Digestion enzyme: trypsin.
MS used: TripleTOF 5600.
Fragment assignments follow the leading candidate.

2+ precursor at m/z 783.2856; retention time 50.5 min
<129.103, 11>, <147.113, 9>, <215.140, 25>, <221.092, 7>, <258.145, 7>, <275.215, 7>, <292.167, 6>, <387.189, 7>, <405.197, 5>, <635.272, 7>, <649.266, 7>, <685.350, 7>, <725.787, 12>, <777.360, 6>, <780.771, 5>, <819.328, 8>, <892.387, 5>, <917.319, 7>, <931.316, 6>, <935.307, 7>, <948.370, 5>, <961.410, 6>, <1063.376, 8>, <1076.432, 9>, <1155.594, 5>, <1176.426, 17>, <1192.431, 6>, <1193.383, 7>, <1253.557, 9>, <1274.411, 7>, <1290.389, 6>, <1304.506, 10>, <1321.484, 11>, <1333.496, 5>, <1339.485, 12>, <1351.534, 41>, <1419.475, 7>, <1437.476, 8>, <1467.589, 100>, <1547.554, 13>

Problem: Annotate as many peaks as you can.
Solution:
y1 +K	147.113
y3 +EE	405.197
y5 +ED	649.266
y11	1274.411
y12 +Y	1437.476
b2 +KY	292.167
b6	635.272
b8 +S[Phospho]D	917.319
b12	1419.475
y1-H2O	129.103
y2-H2O	258.145
y3-H2O	387.189
y11-H3PO4	1176.426
y12-H3PO4	1339.485
b8-H3PO4	819.328
b9-H3PO4	948.370
b10-H3PO4	1063.376
b11-H3PO4	1192.431
b12-H3PO4	1321.484

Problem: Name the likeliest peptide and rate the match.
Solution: KYGGNDS[Phospho]DEDEEK - 99%

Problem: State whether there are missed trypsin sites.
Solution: 1 in total, after K1.

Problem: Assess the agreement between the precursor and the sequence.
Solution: Error in ppm: 0.0 (calculated m/z 783.2856).

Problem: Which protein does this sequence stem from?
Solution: Uncharacterized protein At5g39570 (At5g39570, Q9FKA5), residues 351 to 363 (other genes whose proteins hold it: 1).